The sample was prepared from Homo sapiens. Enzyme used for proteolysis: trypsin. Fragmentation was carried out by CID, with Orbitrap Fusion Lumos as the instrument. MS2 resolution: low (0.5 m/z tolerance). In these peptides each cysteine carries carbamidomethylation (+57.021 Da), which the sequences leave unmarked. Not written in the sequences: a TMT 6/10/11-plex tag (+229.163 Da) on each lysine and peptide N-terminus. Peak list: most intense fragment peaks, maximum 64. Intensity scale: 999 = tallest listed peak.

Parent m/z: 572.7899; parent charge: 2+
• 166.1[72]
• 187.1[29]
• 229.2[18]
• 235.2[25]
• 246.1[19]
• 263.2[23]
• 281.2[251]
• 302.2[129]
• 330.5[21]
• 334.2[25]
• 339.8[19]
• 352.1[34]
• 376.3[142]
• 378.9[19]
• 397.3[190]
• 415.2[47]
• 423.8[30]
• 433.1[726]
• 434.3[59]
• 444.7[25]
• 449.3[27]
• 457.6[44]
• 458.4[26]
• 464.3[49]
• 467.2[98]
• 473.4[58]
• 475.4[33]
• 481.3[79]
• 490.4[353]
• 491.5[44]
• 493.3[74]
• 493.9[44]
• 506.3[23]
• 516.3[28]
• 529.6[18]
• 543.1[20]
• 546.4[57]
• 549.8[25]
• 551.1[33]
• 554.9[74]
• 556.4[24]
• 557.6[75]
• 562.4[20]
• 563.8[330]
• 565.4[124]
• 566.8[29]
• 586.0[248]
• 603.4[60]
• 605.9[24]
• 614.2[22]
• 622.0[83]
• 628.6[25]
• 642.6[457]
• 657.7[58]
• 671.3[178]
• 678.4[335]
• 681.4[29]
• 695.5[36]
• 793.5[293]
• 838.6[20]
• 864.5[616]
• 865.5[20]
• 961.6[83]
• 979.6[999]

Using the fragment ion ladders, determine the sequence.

Precursor m/z = 572.7899, charge = 2+, neutral mass = 1143.565 Da.

y series, read from the C-terminus, starting from water plus a proton (19.018):
y1 166.1: +147.1 = F
y2 281.2: +115.1 = D
y3 352.1: +70.9 = A
y4 467.2: +115.1 = D
y6 681.4: +214.2 = a gap consistent with D + V, or L/I + T
Remainder from the last y ion to MH+: 463.2 = a gap consistent with A + Y, or F + S, or H + P, or M(+15.99) + S, after taking off the terminal +229.16

Start at 1.007 (a proton) and follow the b series from the N-terminus:
b2 464.3: +463.3 = a gap consistent with A + Y, or F + S, or H + P, or M(+15.99) + S, after taking off the terminal +229.16
b3 565.4: +101.1 = T
b4 678.4: +113.0 = L/I
b5 793.5: +115.1 = D
b6 864.5: +71.0 = A
b7 979.6: +115.1 = D
MH+ less water exceeds the last b ion by 147.0, corresponding to F

Combined: {463.3}TLDADF. These steps give only the mass of each gap. Leu and Ile weigh the same, so both are written L.

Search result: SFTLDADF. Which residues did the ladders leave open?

The gap of 463.3 is (tmt)-SF, calculated 463.263.
Total: 1143.565 Da calculated, 1143.565 Da from the precursor.

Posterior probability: 99%
Explained peaks: [(166.1, "y1+"), (263.2, "y2-H2O+"), (281.2, "y2+"), (334.2, "y3-H2O+"), (352.1, "y3+"), (449.3, "y4-H2O+"), (464.3, "b2+"), (467.2, "y4+"), (562.4, "y5-H2O+"), (563.8, "p-H2O++"), (565.4, "b3+"), (678.4, "b4+"), (681.4, "y6+"), (793.5, "b5+"), (864.5, "b6+"), (865.5, "b6+ isotope"), (961.6, "b7-H2O+"), (979.6, "b7+")]